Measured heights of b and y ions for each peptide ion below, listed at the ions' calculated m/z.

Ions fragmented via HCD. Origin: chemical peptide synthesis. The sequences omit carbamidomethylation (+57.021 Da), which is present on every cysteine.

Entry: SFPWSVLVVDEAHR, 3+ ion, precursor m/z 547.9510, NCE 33
175.12   750 (y1)
235.11   653 (b2)
312.18   115 (y2)
314.15   175 (y5²⁺)
363.68   226 (y6²⁺)
383.21   321 (y3)
512.26   429 (y4)
519.29   291 (y9²⁺)
562.81   213 (y10²⁺)
627.28   916 (y5)
726.35   999 (y6)
734.37   290 (b13²⁺)
825.42   590 (y7)
916.49   203 (b8)
938.51   724 (y8)
1037.57   135 (y9)
1124.61   706 (y10)

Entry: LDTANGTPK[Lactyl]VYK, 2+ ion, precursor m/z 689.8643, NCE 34
147.11   266 (y1)
229.12   480 (b2)
310.18   237 (y2)
330.17   240 (b3)
401.20   43 (b4)
409.24   171 (y3)
515.25   27 (b5)
609.36   44 (y4)
706.41   999 (y5)
807.46   119 (y6)
864.48   431 (y7)
978.53   542 (y8)
1049.56   259 (y9)
1150.61   126 (y10)
1265.64   88 (y11)

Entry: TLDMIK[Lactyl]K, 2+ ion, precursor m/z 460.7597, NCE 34
147.11   159 (y1)
215.14   41 (b2)
330.17   122 (b3)
347.23   999 (y2)
461.21   313 (b4)
574.29   49 (b5)

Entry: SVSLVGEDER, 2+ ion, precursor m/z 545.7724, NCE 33
175.12   200 (y1)
187.11   328 (b2)
274.14   188 (b3)
303.13   4 (y5²⁺)
304.16   421 (y2)
352.66   28 (y6²⁺)
387.22   51 (b4)
419.19   56 (y3)
486.29   8 (b5)
548.23   49 (y4)
605.25   838 (y5)
704.32   673 (y6)
817.41   173 (y7)
904.44   999 (y8)
1003.51   4 (y9)

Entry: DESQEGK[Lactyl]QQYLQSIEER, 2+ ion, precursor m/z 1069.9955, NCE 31
175.12   226 (y1)
245.08   243 (b2)
304.16   301 (y2)
332.11   75 (b3)
433.20   271 (y3)
460.17   75 (b4)
546.29   332 (y4)
589.21   213 (b5)
633.32   999 (y5)
646.23   85 (b6)
761.38   546 (y6)
840.42   144 (y13²⁺)
846.35   195 (b7)
874.46   520 (y7)
904.44   19 (y14²⁺)
947.96   45 (y15²⁺)
974.41   137 (b8)
982.94   18 (b16²⁺)
1037.53   539 (y8)
1102.46   58 (b9)
1165.58   401 (y9)
1265.53   25 (b10)
1293.64   570 (y10)
1378.61   9 (b11)
1493.76   99 (y11)
1550.78   182 (y12)
1679.82   35 (y13)
1706.79   8 (b14)
1835.83   16 (b15)

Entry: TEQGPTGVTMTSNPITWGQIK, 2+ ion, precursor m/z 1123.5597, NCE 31
147.11   614 (y1)
231.10   328 (b2)
260.20   309 (y2)
359.16   341 (b3)
388.26   154 (y3)
416.18   205 (b4)
445.28   999 (y4)
614.28   424 (b6)
631.36   279 (y5)
671.30   480 (b7)
732.40   964 (y6)
770.37   468 (b8)
788.41   132 (y14²⁺)
845.49   249 (y7)
867.45   37 (y16²⁺)
871.42   256 (b9)
915.97   174 (y17²⁺)
942.54   734 (y8)
1002.46   27 (b10)
1056.58   410 (y9)
1143.62   122 (y10)
1244.66   533 (y11)
1375.70   181 (y12)
1476.75   394 (y13)
1575.82   35 (y14)
1615.76   123 (b16)
1632.84   45 (y15)
1830.94   66 (y17)
1887.96   23 (y18)

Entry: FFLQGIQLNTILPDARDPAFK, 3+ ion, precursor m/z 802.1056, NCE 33
147.11   171 (y1)
294.18   203 (y2)
295.14   871 (b2)
365.22   33 (y3)
408.23   113 (b3)
462.27   536 (y4)
508.76   57 (y9²⁺)
536.29   55 (b4)
565.30   61 (y10²⁺)
729.39   52 (y13²⁺)
804.44   459 (y7)
834.45   34 (b7)
849.96   47 (y15²⁺)
906.50   32 (y16²⁺)
919.46   51 (y8)
935.02   145 (y17²⁺)
947.53   42 (b8)
999.04   91 (y18²⁺)
1016.52   999 (y9)
1055.59   84 (y19²⁺)
1129.60   397 (y10)
1129.60   397 (b20²⁺)
1242.68   195 (y11)
1343.73   164 (y12)
1457.77   197 (y13)
1570.86   77 (y14)

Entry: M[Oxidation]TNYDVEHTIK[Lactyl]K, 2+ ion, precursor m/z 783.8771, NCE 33
147.11   748 (y1)
249.09   852 (b2)
347.23   999 (y2)
363.13   175 (b3)
460.31   235 (y3)
561.36   324 (y4)
602.81   225 (y9²⁺)
698.42   322 (y5)
827.46   438 (y6)
926.53   413 (y7)
1041.56   391 (y8)
1204.62   368 (y9)
1318.66   482 (y10)

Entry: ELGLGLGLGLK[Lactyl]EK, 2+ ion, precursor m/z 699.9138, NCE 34
147.11   245 (y1)
243.13   228 (b2)
276.16   140 (y2)
300.16   360 (b3)
413.24   29 (b4)
470.26   59 (b5)
476.27   349 (y3)
589.36   89 (y4)
646.38   475 (y5)
759.46   191 (y6)
816.48   999 (y7)
929.57   218 (y8)
986.59   911 (y9)
1099.67   106 (y10)
1156.69   304 (y11)

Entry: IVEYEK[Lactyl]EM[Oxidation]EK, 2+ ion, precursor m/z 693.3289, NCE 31
147.11   119 (y1)
213.16   999 (b2)
276.16   69 (y2)
342.20   273 (b3)
376.68   9 (y5²⁺)
417.72   2 (b6²⁺)
423.19   251 (y3)
441.20   83 (y6²⁺)
505.27   17 (b4)
522.73   101 (y7²⁺)
552.23   208 (y4)
587.25   7 (y8²⁺)
634.31   10 (b5)
636.79   14 (y9²⁺)
752.35   318 (y5)
834.42   12 (b6)
881.39   252 (y6)
1044.46   390 (y7)
1110.50   249 (b8)
1173.50   511 (y8)
1272.57   85 (y9)

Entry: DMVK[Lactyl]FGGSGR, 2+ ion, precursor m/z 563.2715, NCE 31
175.12   502 (y1)
232.14   37 (y2)
247.07   676 (b2)
319.17   93 (y3)
346.14   91 (b3)
376.19   68 (y4)
390.70   104 (y7²⁺)
433.22   562 (y5)
440.24   59 (y8²⁺)
546.26   238 (b4)
580.28   999 (y6)
750.35   7 (b6)
780.40   768 (y7)
879.47   226 (y8)